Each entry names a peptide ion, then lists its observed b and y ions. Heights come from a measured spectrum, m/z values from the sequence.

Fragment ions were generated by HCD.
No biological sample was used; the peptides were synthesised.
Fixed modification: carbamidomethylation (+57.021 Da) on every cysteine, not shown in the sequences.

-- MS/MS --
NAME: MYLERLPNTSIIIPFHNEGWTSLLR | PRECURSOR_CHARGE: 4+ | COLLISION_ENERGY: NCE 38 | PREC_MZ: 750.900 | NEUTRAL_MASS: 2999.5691
175.119,43 <y1>
288.203,7 <y2>
295.111,39 <b2>
347.173,2 <b5^2>
401.287,7 <y3>
408.195,9 <b3>
488.319,16 <y4>
509.263,2 <b8^2>
559.787,2 <b9^2>
589.367,26 <y5>
603.303,3 <b10^2>
606.810,74 <y10^2>
680.344,10 <y11^2>
693.339,31 <b5>
728.870,59 <y12^2>
775.446,14 <y6>
785.412,12 <y13^2>
806.423,22 <b6>
832.468,65 <y7>
903.476,4 <b7>
961.510,44 <y8>
963.519,6 <b16^2>
992.536,2 <y17^2>
1017.519,16 <b8>
1020.540,2 <b17^2>
1075.553,100 <y9>
1118.566,3 <b9>
1205.598,10 <b10>
1206.612,7 <b20^2>
1212.612,37 <y10>
1318.682,4 <b11>
1359.680,19 <y11>
1413.736,4 <b24^2>
1456.733,84 <y12>
1569.817,9 <y13>
1682.901,2 <y14>

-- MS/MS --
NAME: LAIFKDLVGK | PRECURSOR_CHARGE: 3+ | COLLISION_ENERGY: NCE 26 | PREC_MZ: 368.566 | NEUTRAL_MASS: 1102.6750
147.113,11 <y1>
185.128,53 <b2>
204.134,40 <y2>
298.213,2 <b3>
303.203,16 <y3>
330.208,10 <y6^2>
403.742,78 <y7^2>
416.287,13 <y4>
460.284,72 <y8^2>
495.803,100 <y9^2>
531.314,41 <y5>
659.409,63 <y6>
688.403,8 <b6>
806.477,79 <y7>

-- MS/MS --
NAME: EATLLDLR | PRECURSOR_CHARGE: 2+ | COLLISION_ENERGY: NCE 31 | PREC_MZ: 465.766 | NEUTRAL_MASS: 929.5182
175.119,11 <y1>
201.087,10 <b2>
288.203,100 <y2>
302.135,5 <b3>
315.203,2 <y5^2>
403.230,49 <y3>
415.219,1 <b4>
516.314,81 <y4>
629.398,31 <y5>
730.446,34 <y6>
801.483,4 <y7>

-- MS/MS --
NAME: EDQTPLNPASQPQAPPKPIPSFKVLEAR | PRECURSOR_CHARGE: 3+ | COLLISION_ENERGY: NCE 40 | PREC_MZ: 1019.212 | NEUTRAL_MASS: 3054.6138
175.119,47 <y1>
245.077,10 <b2>
246.156,54 <y2>
294.179,9 <y5^2>
373.135,32 <b3>
474.183,15 <b4>
488.283,9 <y4>
523.803,16 <y9^2>
587.351,12 <y5>
628.872,7 <y11^2>
715.446,10 <y6>
741.446,10 <y13^2>
789.972,58 <y14^2>
862.515,10 <y7>
938.046,22 <y17^2>
949.547,12 <y8>
1046.599,83 <y9>
1129.636,11 <y21^2>
1159.683,8 <y10>
1256.736,100 <y11>
1384.831,12 <y12>
1481.884,31 <y13>
1578.937,95 <y14>
1649.974,9 <y15>
1875.085,19 <y17>

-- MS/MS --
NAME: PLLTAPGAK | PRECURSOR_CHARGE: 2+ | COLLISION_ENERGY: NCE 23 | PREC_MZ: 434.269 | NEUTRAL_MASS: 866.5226
147.113,8 <y1>
211.144,74 <b2>
324.228,18 <b3>
372.224,13 <y4>
425.276,12 <b4>
443.261,10 <y5>
544.309,45 <y6>
657.393,100 <y7>
770.477,27 <y8>

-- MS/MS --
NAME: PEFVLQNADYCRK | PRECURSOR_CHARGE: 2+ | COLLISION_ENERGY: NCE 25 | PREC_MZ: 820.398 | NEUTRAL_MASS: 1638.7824
227.103,42 <b2>
374.171,83 <b3>
463.245,23 <y3>
473.239,56 <b4>
586.324,36 <b5>
626.308,49 <y4>
707.351,99 <y11^2>
714.382,24 <b6>
771.872,20 <y12^2>
812.372,100 <y6>
926.415,39 <y7>
1054.474,51 <y8>
1167.557,95 <y9>
1266.626,35 <y10>
1413.694,22 <y11>

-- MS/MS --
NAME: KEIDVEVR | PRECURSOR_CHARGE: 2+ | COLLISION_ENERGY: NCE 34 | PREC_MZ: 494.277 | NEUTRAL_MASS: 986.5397
175.119,33 <y1>
258.145,14 <b2>
274.187,76 <y2>
365.708,1 <y6^2>
371.229,9 <b3>
403.230,13 <y3>
486.256,18 <b4>
502.298,69 <y4>
585.324,2 <b5>
617.325,57 <y5>
714.367,4 <b6>
730.409,100 <y6>
813.435,1 <b7>
859.452,94 <y7>

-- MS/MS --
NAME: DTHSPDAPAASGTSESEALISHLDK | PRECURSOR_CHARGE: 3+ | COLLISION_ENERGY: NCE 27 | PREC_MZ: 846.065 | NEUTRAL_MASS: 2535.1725
147.113,10 <y1>
217.082,7 <b2>
262.140,12 <y2>
354.141,36 <b3>
375.224,12 <y3>
411.175,16 <b8^2>
441.173,79 <b4>
446.693,17 <b9^2>
448.764,4 <y8^2>
482.212,22 <b10^2>
512.283,20 <y4>
513.285,7 <y9^2>
525.728,12 <b11^2>
554.239,6 <b12^2>
556.801,12 <y10^2>
599.315,62 <y5>
604.763,11 <b13^2>
621.322,4 <y11^2>
648.279,2 <b14^2>
653.253,10 <b6>
664.838,16 <y12^2>
712.399,43 <y6>
712.800,7 <b15^2>
715.362,10 <y13^2>
724.290,42 <b7>
743.873,9 <y14^2>
756.316,9 <b16^2>
787.389,13 <y15^2>
820.837,13 <b17^2>
821.342,11 <b8>
822.907,11 <y16^2>
825.483,29 <y7>
856.356,27 <b18^2>
892.380,23 <b9>
896.520,36 <y8>
906.952,33 <y18^2>
912.898,12 <b19^2>
942.471,17 <y19^2>
963.417,30 <b10>
999.984,5 <y20^2>
1025.563,22 <y9>
1048.511,100 <y21^2>
1050.449,11 <b11>
1081.485,4 <b22^2>
1092.027,35 <y22^2>
1107.470,8 <b12>
1112.595,45 <y10>
1138.027,6 <b23^2>
1160.556,2 <y23^2>
1195.541,8 <b24^2>
1208.518,7 <b13>
1241.637,18 <y11>
1328.669,28 <y12>
1424.592,4 <b15>
1429.717,9 <y13>
1486.738,10 <y14>
1573.770,11 <y15>
1640.667,2 <b17>

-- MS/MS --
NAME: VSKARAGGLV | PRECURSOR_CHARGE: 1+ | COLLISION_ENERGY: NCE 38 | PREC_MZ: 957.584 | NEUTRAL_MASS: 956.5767
187.108,2 <b2>
315.203,7 <b3>
386.240,20 <b4>
542.341,21 <b5>
572.352,6 <y6>
643.389,4 <y7>
727.421,5 <b8>
771.484,3 <y8>
840.505,11 <b9>
858.516,100 <y9>

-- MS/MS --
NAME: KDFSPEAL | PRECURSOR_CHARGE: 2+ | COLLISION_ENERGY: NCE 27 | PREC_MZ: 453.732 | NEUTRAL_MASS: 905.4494
132.102,83 <y1>
203.139,49 <y2>
244.129,6 <b2>
288.145,5 <b5^2>
332.182,1 <y3>
352.666,8 <b6^2>
388.185,2 <b7^2>
391.198,8 <b3>
429.234,9 <y4>
478.230,29 <b4>
516.266,2 <y5>
575.282,8 <b5>
704.325,100 <b6>
775.362,73 <b7>

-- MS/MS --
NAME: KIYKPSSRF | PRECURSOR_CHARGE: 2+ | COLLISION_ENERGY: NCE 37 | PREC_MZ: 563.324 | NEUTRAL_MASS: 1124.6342
166.086,3 <y1>
242.186,6 <b2>
361.203,3 <y6^2>
405.250,5 <b3>
496.251,4 <y4>
499.277,2 <y8^2>
533.345,2 <b4>
593.304,100 <y5>
721.399,24 <y6>
884.462,85 <y7>
997.547,23 <y8>

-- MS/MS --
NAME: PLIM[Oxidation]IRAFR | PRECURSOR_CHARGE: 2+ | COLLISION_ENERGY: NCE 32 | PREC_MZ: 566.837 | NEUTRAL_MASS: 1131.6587
175.119,76 <y1>
211.144,100 <b2>
322.187,6 <y2>
324.228,18 <b3>
331.708,5 <y5^2>
393.224,21 <y3>
405.226,4 <y6^2>
461.768,9 <y7^2>
471.264,8 <b4>
479.781,3 <b8^2>
518.310,8 <y8^2>
549.326,11 <y4>
584.348,2 <b5>
662.410,8 <y5>
740.449,4 <b6>
809.445,4 <y6>
811.486,3 <b7>
922.529,4 <y7>
958.554,14 <b8>
1035.613,2 <y8>

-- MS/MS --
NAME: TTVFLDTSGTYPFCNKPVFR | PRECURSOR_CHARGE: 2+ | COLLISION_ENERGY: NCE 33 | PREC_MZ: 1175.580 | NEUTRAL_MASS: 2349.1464
175.119,10 <y1>
203.103,7 <b2>
302.171,25 <b3>
449.239,14 <b4>
518.309,46 <y4>
837.409,8 <y14^2>
951.464,9 <y16^2>
1164.598,100 <y9>
1327.662,25 <y10>
1428.709,8 <y11>
1485.731,24 <y12>

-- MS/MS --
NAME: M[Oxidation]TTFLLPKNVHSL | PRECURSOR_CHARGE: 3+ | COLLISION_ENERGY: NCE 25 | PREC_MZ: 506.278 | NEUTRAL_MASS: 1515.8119
110.071,11 <immonium H>
132.102,4 <y1>
219.134,25 <y2>
228.134,4 <y4^2>
249.090,22 <b2>
349.203,2 <y6^2>
356.193,9 <y3>
397.730,71 <y7^2>
454.272,38 <y8^2>
497.206,4 <b4>
510.814,34 <y9^2>
569.304,15 <y5>
581.320,4 <b10^2>
584.348,52 <y10^2>
610.291,5 <b5>
634.872,100 <y11^2>
649.850,2 <b11^2>
685.396,28 <y12^2>
697.399,6 <y6>
794.452,63 <y7>
907.536,10 <y8>
1020.620,5 <y9>
1161.634,2 <b10>